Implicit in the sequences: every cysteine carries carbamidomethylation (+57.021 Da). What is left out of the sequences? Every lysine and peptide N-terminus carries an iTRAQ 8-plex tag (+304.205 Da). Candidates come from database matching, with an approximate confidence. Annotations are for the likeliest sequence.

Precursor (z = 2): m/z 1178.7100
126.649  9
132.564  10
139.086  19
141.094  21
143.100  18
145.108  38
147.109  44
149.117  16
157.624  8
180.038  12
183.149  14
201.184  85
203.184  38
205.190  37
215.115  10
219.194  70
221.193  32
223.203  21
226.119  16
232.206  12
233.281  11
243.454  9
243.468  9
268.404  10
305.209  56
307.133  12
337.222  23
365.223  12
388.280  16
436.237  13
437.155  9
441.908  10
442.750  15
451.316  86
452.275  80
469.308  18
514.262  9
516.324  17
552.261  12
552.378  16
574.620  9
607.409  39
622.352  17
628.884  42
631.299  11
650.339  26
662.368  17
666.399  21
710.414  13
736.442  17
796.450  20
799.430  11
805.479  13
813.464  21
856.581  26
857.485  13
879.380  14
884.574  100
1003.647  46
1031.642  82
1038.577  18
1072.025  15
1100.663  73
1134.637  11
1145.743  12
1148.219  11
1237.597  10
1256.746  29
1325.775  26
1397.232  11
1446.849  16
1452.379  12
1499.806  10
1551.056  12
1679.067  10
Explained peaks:
  305.209 intact tag
  451.316 y1
  452.275 b1
  607.409 y3
  736.442 y4
  805.479 internal KFPQ
  856.581 a2
  884.574 b2
  1003.647 a3
  1031.642 b3
  1100.663 y8
  1256.746 b5
  1325.775 y10
ID: FKFPQPGPIEGVK (confident)
PTMs: only the fixed ones | Explained intensity: 37% | Source protein: ABC transporter domain-containing protein (PHATRDRAFT_27838, B7G0T6) | Residues: 636-648

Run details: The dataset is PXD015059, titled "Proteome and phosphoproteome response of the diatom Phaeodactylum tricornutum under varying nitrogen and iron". The sample was prepared from Phaeodactylum tricornutum. The diatom Phaeodactylum tricornutum was grown under varying iron levels over a diel cycle, or under short-term nitrogen changes with different nitrogen sources. The proteome and phosphoproteome were profiled with iTRAQ labelling to find phosphorylation changes tied to nutrient status. Proteolysis: trypsin. Instrument = LTQ Orbitrap Velos.